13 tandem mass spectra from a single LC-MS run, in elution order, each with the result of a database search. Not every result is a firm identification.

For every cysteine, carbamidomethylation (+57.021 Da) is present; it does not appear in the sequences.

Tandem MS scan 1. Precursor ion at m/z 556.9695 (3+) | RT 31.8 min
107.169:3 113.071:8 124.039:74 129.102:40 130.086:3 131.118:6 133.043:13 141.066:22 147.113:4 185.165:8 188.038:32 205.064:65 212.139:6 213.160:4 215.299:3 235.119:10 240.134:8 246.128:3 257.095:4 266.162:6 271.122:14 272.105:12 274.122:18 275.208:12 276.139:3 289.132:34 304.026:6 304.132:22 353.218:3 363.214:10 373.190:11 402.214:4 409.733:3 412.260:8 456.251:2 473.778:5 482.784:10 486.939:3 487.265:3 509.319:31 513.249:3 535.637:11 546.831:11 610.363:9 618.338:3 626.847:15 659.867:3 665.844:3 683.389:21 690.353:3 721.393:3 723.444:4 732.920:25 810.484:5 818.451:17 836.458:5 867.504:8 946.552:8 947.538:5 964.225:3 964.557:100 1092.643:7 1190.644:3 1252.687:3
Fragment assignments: 147.113 is y1, 275.208 is y2, 509.319 is y4, 610.363 is y5, 723.444 is y6, 810.484 is y7, 867.504 is y8, 964.557 is y9, 482.784 is y9^2+, 1092.643 is y10, 546.831 is y10^2+, 1252.687 is y11, 626.847 is y11^2+, 683.389 is y12^2+, 732.920 is y13^2+, 205.064 is b2, 304.132 is b3, 129.102 is y1-H2O, 130.086 is y1-NH3, 946.552 is y9-H2O, 947.538 is y9-NH3, 473.778 is y9-H2O^2+, 618.338 is y11-NH3^2+, 141.066 is b2-CH4SO, 240.134 is b3-CH4SO, 353.218 is b4-CH4SO, 513.249 is b5-CH4SO, 276.139 is a3, 535.637 is precursor-CH4SO^3+, 185.165 is int. VL-CO, 213.160 is int. VL, 235.119 is int. PH, 246.128 is int. LC-CO, 266.162 is int. HK, 274.122 is int. LC, 289.132 is int. CK, 363.214 is int. PHK, 373.190 is int. VLC, 402.214 is int. LCK, 133.043 is imm C(cam)
Matches:
#1 GM(+15.99)VLCKPGSITPHKK [99%]

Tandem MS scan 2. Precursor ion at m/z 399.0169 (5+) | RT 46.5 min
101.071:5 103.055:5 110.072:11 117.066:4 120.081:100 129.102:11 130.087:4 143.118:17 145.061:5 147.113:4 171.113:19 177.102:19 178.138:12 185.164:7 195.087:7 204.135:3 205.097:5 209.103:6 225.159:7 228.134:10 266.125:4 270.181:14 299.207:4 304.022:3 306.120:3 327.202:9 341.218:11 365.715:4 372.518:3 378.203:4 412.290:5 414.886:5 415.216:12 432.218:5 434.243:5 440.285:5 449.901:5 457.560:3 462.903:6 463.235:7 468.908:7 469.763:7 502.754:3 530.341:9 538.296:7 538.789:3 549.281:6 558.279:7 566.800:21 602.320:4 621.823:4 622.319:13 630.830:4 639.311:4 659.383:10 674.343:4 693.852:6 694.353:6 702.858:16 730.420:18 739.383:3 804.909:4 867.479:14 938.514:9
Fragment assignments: nothing assigned
Matches: unknown

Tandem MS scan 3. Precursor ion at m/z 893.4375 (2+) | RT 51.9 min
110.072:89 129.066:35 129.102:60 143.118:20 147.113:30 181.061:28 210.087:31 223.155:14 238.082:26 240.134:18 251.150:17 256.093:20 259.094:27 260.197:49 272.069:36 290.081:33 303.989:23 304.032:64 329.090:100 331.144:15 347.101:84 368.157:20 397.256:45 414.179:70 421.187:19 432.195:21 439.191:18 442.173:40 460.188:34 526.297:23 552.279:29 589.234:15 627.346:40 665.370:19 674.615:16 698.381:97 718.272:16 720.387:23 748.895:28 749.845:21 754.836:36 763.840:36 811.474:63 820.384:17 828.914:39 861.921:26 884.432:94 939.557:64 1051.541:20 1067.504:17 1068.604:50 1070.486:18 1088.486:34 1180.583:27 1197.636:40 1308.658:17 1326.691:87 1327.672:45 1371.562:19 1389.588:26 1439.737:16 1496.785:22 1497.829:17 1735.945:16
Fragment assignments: 147.113 is y1, 260.197 is y2, 397.256 is y3, 526.297 is y4, 627.346 is y5, 698.381 is y6, 811.474 is y7, 939.557 is y8, 1068.604 is y9, 1197.636 is y10, 1326.691 is y11, 720.387 is y12^2+, 1496.785 is y13, 748.895 is y13^2+, 828.914 is y14^2+, 290.081 is b2, 347.101 is b3, 460.188 is b4, 589.234 is b5, 718.272 is b6, 1088.486 is b9, 763.840 is b13^2+, 820.384 is b14^2+, 129.102 is y1-H2O, 272.069 is b2-H2O, 329.090 is b3-H2O, 442.173 is b4-H2O, 1070.486 is b9-H2O, 754.836 is b13-H2O^2+, 884.432 is precursor-H2O^2+, 223.155 is int. HI-CO, 251.150 is int. HI, 259.094 is int. EE, 331.144 is int. CGI, 368.157 is int. TEH, 439.191 is int. ATEH, 110.072 is imm H
Matches:
#1 ECGIEEEKIATEHIK [99%]

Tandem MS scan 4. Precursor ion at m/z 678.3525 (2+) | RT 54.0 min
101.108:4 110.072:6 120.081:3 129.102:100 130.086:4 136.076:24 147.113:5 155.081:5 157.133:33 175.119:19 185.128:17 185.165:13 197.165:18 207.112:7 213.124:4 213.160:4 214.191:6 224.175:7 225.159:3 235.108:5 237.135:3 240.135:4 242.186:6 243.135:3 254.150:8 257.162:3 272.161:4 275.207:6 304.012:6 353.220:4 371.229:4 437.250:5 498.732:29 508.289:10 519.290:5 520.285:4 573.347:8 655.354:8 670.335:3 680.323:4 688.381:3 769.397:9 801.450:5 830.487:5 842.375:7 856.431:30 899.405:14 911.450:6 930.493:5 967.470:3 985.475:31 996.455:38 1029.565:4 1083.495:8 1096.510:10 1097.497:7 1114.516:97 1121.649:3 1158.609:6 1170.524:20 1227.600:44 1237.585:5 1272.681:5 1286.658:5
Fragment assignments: 175.119 is y1, 437.250 is y3, 508.289 is y4, 655.354 is y5, 769.397 is y6, 856.431 is y7, 985.475 is y8, 1114.516 is y9, 1227.600 is y10, 242.186 is b2, 371.229 is b3, 257.162 is y2-NH3, 967.470 is y8-H2O, 1096.510 is y9-H2O, 1097.497 is y9-NH3, 224.175 is b2-H2O, 225.159 is b2-NH3, 353.220 is b3-H2O, 101.108 is a1, 214.191 is a2, 207.112 is int. AY-CO, 235.108 is int. AY, 243.135 is int. IE, 120.081 is imm F, 136.076 is imm Y
Matches:
#1 KIEESNFAYVR [99%]

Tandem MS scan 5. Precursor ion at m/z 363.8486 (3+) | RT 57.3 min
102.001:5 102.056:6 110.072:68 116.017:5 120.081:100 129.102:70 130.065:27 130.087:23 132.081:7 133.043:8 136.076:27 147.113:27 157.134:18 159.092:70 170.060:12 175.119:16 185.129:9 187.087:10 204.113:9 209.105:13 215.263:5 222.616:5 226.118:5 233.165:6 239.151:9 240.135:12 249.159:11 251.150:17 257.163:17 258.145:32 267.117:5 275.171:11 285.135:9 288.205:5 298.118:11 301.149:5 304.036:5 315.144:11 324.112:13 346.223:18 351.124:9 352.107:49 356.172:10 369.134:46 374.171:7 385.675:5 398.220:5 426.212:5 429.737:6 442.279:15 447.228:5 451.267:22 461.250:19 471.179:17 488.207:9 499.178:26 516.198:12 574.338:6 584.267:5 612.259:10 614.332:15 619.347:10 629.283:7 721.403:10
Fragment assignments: 147.113 is y1, 275.171 is y2, 461.250 is y3, 574.338 is y4, 721.403 is y5, 429.737 is y6^2+, 369.134 is b3, 516.198 is b4, 629.283 is b5, 315.144 is b5^2+, 129.102 is y1-H2O, 130.087 is y1-NH3, 257.163 is y2-H2O, 258.145 is y2-NH3, 222.616 is y3-NH3^2+, 351.124 is b3-H2O, 133.043 is a1, 488.207 is a4, 209.105 is int. AH, 285.135 is int. HF, 356.172 is int. AHF, 398.220 is int. HFL, 110.072 is imm H, 120.081 is imm F, 159.092 is imm W
Matches:
#1 CAHFLWQK [99%]

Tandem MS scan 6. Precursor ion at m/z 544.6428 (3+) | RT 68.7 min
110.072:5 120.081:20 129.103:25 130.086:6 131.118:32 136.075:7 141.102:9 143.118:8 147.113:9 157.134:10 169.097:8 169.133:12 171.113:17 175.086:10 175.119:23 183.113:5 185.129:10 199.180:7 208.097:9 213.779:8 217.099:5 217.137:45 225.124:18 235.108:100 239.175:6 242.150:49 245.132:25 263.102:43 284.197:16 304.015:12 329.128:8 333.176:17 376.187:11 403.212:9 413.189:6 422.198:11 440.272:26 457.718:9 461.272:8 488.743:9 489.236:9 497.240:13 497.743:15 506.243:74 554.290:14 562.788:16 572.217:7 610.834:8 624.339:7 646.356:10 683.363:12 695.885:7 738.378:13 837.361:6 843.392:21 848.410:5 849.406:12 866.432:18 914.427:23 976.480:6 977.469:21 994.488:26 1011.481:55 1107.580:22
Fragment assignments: 147.113 is y1, 333.176 is y3, 461.272 is y4, 624.339 is y5, 738.378 is y6, 866.432 is y7, 994.488 is y8, 497.743 is y8^2+, 1107.580 is y9, 554.290 is y9^2+, 610.834 is y10^2+, 646.356 is y11^2+, 695.885 is y12^2+, 242.150 is b2, 129.103 is y1-H2O, 130.086 is y1-NH3, 849.406 is y7-NH3, 976.480 is y8-H2O, 977.469 is y8-NH3, 488.743 is y8-H2O^2+, 489.236 is y8-NH3^2+, 225.124 is b2-NH3, 284.197 is int. VAL, 136.075 is imm Y
Matches:
#1 LQVALLQQNYKGEK [99%]
Apparently also in the isolation window: DFIMLPACQDHKR, 3+, precursor 544.27. Ions: 175.119 is y1, 263.102 is b2, 376.187 is b3, 440.272 is y3, 843.392 is y6, 914.427 is y7, 1011.481 is y8

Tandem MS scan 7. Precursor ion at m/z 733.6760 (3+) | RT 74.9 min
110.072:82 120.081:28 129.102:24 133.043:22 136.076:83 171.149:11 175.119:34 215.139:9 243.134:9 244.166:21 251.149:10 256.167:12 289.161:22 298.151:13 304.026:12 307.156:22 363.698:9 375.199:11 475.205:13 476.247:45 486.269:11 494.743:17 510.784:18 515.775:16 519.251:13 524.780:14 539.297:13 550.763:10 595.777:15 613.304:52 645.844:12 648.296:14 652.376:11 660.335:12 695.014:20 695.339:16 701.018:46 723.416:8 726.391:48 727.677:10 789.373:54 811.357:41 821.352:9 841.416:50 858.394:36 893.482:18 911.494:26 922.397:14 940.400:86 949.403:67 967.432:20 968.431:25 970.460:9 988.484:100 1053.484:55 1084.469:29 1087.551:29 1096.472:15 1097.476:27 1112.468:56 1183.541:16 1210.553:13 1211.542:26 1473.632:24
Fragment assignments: 175.119 is y1, 375.199 is y3, 476.247 is y4, 613.304 is y5, 307.156 is y5^2+, 726.391 is y6, 363.698 is y6^2+, 841.416 is y7, 988.484 is y8, 494.743 is y8^2+, 1087.551 is y9, 486.269 is b4, 660.335 is b6, 789.373 is b7, 949.403 is b8, 475.205 is b8^2+, 1112.468 is b9, 1211.542 is b10, 1473.632 is b12, 298.151 is y5-H2O^2+, 1084.469 is a9, 1183.541 is a10, 727.677 is precursor-H2O^3+, 215.139 is int. LE-CO, 243.134 is int. LE, 251.149 is int. LH, 110.072 is imm H, 120.081 is imm F, 133.043 is imm C(cam), 136.076 is imm Y
Matches:
#1 SRLESSECYVFDLHTAER [99%]

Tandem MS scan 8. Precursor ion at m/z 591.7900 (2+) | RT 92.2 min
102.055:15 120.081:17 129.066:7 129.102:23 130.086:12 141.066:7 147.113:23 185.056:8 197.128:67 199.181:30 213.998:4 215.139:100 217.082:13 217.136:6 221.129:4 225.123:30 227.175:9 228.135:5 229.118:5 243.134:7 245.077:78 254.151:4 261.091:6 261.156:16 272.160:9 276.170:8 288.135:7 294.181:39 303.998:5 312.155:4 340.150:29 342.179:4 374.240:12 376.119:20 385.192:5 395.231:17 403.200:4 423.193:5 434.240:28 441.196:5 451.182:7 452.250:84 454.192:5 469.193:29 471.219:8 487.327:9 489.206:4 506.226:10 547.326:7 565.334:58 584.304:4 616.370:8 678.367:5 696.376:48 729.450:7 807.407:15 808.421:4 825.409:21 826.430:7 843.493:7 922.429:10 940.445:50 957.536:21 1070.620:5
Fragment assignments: 147.113 is y1, 294.181 is y2, 395.231 is y3, 452.250 is y4, 565.334 is y5, 696.376 is y6, 825.409 is y7, 940.445 is y8, 243.134 is b2, 129.102 is y1-H2O, 130.086 is y1-NH3, 276.170 is y2-H2O, 434.240 is y4-H2O, 547.326 is y5-H2O, 678.367 is y6-H2O, 807.407 is y7-H2O, 922.429 is y8-H2O, 225.123 is b2-H2O, 340.150 is b3-H2O, 469.193 is b4-H2O, 102.055 is a1, 215.139 is a2, 217.082 is int. DE-CO, 229.118 is int. LD, 245.077 is int. DE, 254.151 is int. IGT-H2O, 261.091 is int. EM, 272.160 is int. IGT, 376.119 is int. DEM, 403.200 is int. MIGT, 120.081 is imm F
Matches:
#1 ELDEMIGTFK [99%]
Apparently also in the isolation window: ILNNLELIGGK, 2+, precursor 592.36. Ions: 227.175 is b2, 261.156 is y3, 374.240 is y4, 487.327 is y5, 616.370 is y6, 729.450 is y7, 843.493 is y8, 957.536 is y9, 1070.620 is y10

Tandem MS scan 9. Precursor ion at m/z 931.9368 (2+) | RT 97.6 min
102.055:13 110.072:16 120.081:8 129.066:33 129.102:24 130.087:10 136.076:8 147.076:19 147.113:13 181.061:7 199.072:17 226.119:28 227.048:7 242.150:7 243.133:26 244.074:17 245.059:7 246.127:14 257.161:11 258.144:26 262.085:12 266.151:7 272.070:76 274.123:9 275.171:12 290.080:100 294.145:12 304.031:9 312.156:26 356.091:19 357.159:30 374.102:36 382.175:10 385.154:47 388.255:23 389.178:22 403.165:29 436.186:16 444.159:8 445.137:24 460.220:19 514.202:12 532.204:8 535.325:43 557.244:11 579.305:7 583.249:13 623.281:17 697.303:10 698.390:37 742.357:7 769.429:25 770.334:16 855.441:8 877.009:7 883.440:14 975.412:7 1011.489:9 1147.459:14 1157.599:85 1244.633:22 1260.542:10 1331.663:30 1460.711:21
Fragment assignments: 147.113 is y1, 275.171 is y2, 388.255 is y3, 535.325 is y4, 698.390 is y5, 769.429 is y6, 1157.599 is y9, 579.305 is y9^2+, 1244.633 is y10, 1331.663 is y11, 1460.711 is y12, 290.080 is b2, 403.165 is b3, 532.204 is b4, 129.102 is y1-H2O, 130.087 is y1-NH3, 257.161 is y2-H2O, 258.144 is y2-NH3, 272.070 is b2-H2O, 385.154 is b3-H2O, 514.202 is b4-H2O, 1147.459 is b10-H2O, 102.055 is a1, 262.085 is a2, 226.119 is int. PQ, 242.150 is int. LQ, 243.133 is int. IE, 246.127 is int. CI-CO, 274.123 is int. CI, 382.175 is int. AYF, 460.220 is int. PQYA, 623.281 is int. PQYAY, 120.081 is imm F, 136.076 is imm Y
Matches:
#1 ECIESSPQYAYFLQK [99%]

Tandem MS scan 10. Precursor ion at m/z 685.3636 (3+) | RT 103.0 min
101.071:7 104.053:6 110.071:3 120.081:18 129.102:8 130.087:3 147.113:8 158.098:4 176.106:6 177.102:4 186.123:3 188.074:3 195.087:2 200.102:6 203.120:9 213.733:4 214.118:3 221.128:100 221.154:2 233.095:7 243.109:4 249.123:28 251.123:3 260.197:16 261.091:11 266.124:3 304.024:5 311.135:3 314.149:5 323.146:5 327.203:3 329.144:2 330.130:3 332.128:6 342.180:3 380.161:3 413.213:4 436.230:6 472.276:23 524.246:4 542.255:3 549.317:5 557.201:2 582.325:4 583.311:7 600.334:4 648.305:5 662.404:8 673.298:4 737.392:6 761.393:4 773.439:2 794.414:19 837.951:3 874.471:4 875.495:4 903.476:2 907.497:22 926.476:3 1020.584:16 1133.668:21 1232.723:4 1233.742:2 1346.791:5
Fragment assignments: 147.113 is y1, 260.197 is y2, 472.276 is y4, 600.334 is y5, 737.392 is y6, 794.414 is y7, 907.497 is y8, 1020.584 is y9, 1133.668 is y10, 1232.723 is y11, 773.439 is y14^2+, 903.476 is y16^2+, 249.123 is b2, 380.161 is b3, 129.102 is y1-H2O, 130.087 is y1-NH3, 582.325 is y5-H2O, 583.311 is y5-NH3, 221.128 is a2, 186.123 is int. NV-CO, 195.087 is int. GH, 200.102 is int. AQ, 214.118 is int. NV, 233.095 is int. ME-CO, 243.109 is int. QN, 261.091 is int. ME, 266.124 is int. HQ, 311.135 is int. EAQ-H2O, 323.146 is int. GHQ, 327.203 is int. NVL, 329.144 is int. EAQ, 332.128 is int. MEA, 342.180 is int. QNV, 413.213 is int. AQNV, 436.230 is int. IGHQ, 101.071 is imm Q, 104.053 is imm M, 110.071 is imm H, 120.081 is imm F
Matches:
#1 TFMEAQNVLIIGHQPDLK [99%]

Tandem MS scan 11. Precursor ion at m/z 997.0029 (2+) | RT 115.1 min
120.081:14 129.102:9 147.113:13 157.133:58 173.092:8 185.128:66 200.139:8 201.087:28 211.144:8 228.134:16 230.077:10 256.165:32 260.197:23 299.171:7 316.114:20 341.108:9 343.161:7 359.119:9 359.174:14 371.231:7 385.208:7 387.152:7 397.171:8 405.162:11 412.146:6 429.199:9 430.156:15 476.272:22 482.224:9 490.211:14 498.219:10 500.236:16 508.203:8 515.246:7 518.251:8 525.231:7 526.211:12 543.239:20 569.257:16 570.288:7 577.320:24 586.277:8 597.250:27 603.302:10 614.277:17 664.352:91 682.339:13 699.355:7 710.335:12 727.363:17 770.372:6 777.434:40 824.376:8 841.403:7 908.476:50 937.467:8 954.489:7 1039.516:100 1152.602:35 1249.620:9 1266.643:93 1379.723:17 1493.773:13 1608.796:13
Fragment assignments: 147.113 is y1, 260.197 is y2, 476.272 is y4, 577.320 is y5, 664.352 is y6, 777.434 is y7, 908.476 is y8, 1039.516 is y9, 1152.602 is y10, 1266.643 is y11, 1379.723 is y12, 1493.773 is y13, 1608.796 is y14, 185.128 is b2, 256.165 is b3, 385.208 is b4, 500.236 is b5, 614.277 is b6, 727.363 is b7, 841.403 is b8, 954.489 is b9, 129.102 is y1-H2O, 371.231 is y3-H2O, 1249.620 is y11-NH3, 482.224 is b5-H2O, 597.250 is b6-NH3, 710.335 is b7-NH3, 824.376 is b8-NH3, 937.467 is b9-NH3, 157.133 is a2, 173.092 is int. AE-CO, 200.139 is int. NI-CO, 201.087 is int. AE, 228.134 is int. NI, 230.077 is int. DN, 316.114 is int. AED, 341.108 is int. EDN-H2O, 343.161 is int. DNI, 359.119 is int. EDN, 359.174 is int. NIM, 405.162 is int. STSE, 429.199 is int. LAED, 430.156 is int. AEDN
Matches:
#1 ALAEDNINIMMISTSEIK [99%]

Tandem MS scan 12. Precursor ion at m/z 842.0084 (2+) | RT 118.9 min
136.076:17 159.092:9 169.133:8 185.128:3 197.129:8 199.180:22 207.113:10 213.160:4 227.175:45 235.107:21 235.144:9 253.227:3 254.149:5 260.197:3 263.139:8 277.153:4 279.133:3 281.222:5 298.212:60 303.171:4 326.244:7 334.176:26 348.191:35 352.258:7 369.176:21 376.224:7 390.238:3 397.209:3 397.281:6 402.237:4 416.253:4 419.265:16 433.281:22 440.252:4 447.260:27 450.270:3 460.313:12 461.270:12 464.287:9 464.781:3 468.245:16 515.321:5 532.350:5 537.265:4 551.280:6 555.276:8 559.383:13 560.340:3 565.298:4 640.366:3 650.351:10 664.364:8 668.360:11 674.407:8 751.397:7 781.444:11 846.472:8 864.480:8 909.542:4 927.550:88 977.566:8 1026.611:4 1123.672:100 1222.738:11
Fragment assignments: 260.197 is y2, 460.313 is y4, 559.383 is y5, 674.407 is y6, 927.550 is y9, 1026.611 is y10, 1123.672 is y11, 1222.738 is y12, 227.175 is b2, 298.212 is b3, 461.270 is b4, 560.340 is b5, 909.542 is y9-H2O, 199.180 is a2, 433.281 is a4, 532.350 is a5, 169.133 is int. VP-CO, 185.128 is int. LA, 197.129 is int. VP, 207.113 is int. AY-CO, 235.107 is int. AY, 235.144 is int. YV-CO, 254.149 is int. VPG, 263.139 is int. YV, 334.176 is int. AYV, 348.191 is int. LAY, 369.176 is int. PGVD, 447.260 is int. LAYV, 450.270 is int. PVPGV, 468.245 is int. PGVDV, 555.276 is int. PGVDVS, 565.298 is int. PVPGVD, 136.076 is imm Y
Matches:
#1 ILAYVPVPGVDVSIIK [99%]

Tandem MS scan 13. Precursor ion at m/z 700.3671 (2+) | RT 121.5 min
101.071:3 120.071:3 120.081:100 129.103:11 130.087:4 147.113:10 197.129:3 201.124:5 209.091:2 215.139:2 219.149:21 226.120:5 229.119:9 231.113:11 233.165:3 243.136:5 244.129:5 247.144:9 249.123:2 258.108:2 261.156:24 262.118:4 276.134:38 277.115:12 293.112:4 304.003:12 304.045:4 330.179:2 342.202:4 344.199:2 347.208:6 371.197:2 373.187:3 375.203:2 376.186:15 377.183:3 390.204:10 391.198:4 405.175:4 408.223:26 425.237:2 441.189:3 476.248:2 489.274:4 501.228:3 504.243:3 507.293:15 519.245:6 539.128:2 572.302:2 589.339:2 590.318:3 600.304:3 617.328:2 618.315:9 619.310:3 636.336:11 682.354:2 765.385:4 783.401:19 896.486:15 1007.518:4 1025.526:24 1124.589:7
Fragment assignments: 147.113 is y1, 261.156 is y2, 408.223 is y3, 507.293 is y4, 636.336 is y5, 783.401 is y6, 896.486 is y7, 1025.526 is y8, 1124.589 is y9, 276.134 is b3, 375.203 is b4, 504.243 is b5, 617.328 is b6, 129.103 is y1-H2O, 130.087 is y1-NH3, 244.129 is y2-NH3, 391.198 is y3-NH3, 618.315 is y5-H2O, 619.310 is y5-NH3, 765.385 is y6-H2O, 1007.518 is y8-H2O, 101.071 is a2, 347.208 is a4, 476.248 is a5, 201.124 is int. VE-CO, 215.139 is int. EL-CO, 219.149 is int. FV-CO, 229.119 is int. VE, 243.136 is int. EL, 247.144 is int. FV, 249.123 is int. FE-CO, 262.118 is int. FN, 277.115 is int. FE, 342.202 is int. VEL, 376.186 is int. FVE, 390.204 is int. ELF, 519.245 is int. ELFE, 120.081 is imm F
Matches:
#1 GAFVELFEVFNK [99%]

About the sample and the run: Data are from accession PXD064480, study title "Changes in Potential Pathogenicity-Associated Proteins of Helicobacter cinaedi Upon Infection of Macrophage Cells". Sampled organism(s): Helicobacter cinaedi CCUG 18818 = ATCC BAA-847. Enzymatic digestion was performed using trypsin. For these measurements the instrument was Q Exactive HF.